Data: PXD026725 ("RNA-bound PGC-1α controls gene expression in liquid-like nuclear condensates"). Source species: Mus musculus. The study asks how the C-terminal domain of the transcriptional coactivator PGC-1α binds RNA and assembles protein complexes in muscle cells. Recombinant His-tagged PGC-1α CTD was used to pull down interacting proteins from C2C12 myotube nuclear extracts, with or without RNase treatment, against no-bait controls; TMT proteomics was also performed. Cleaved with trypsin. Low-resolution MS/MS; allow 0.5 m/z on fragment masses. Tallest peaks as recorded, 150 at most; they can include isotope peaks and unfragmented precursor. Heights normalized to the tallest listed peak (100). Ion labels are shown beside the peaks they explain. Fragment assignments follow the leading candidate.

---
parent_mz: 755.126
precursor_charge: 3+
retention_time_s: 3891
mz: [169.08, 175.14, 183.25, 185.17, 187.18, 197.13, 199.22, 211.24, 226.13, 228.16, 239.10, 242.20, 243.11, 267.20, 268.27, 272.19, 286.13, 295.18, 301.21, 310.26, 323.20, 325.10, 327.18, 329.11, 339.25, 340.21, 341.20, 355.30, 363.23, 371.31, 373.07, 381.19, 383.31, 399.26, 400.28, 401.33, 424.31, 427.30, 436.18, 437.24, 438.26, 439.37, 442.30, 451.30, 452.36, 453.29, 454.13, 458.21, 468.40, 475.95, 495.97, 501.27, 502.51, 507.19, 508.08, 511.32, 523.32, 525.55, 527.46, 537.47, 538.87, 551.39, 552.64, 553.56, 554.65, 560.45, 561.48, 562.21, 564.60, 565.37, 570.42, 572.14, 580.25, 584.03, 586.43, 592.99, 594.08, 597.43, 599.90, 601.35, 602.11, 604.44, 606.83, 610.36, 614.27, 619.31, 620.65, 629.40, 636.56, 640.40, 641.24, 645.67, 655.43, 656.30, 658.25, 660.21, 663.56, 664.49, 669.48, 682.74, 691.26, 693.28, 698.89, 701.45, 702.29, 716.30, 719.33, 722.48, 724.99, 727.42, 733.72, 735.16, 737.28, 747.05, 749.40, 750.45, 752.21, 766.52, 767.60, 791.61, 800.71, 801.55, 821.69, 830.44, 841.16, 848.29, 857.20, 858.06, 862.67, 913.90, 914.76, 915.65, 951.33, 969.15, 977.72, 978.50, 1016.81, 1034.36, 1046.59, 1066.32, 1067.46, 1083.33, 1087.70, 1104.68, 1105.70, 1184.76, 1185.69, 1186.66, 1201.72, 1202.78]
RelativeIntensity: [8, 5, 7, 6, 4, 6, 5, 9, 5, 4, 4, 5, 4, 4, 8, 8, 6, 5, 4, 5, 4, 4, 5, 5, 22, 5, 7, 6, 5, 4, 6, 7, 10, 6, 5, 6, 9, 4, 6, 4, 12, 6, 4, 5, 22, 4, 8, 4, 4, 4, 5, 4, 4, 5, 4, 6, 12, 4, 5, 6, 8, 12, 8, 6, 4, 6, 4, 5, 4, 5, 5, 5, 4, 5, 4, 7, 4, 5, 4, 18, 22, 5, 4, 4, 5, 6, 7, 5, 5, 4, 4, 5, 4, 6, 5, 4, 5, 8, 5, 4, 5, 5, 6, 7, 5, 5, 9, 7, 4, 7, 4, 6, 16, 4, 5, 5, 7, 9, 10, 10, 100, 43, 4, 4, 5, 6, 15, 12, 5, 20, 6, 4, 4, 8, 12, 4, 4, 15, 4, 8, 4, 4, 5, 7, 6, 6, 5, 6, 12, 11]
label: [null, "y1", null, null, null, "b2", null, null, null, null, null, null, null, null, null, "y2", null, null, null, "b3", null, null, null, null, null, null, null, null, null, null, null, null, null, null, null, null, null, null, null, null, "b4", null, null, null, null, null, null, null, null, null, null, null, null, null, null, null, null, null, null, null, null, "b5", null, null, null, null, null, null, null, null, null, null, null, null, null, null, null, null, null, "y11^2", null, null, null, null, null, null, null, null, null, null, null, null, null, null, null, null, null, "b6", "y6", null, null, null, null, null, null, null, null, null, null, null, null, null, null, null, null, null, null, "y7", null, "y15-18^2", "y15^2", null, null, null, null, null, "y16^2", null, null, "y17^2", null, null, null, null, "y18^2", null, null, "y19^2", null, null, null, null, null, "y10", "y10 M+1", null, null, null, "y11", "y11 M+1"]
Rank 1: VPLQLIPTSLPPQIPAGLRPR 0.99
Mods: none; Intensity explained: 27%; Bond coverage: 11 of 20; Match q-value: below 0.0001; From protein: DNA-directed RNA polymerase I subunit RPA34 (Polr1g, Q76KJ5); Location: 129-149; Observed mass: 2262.356 Da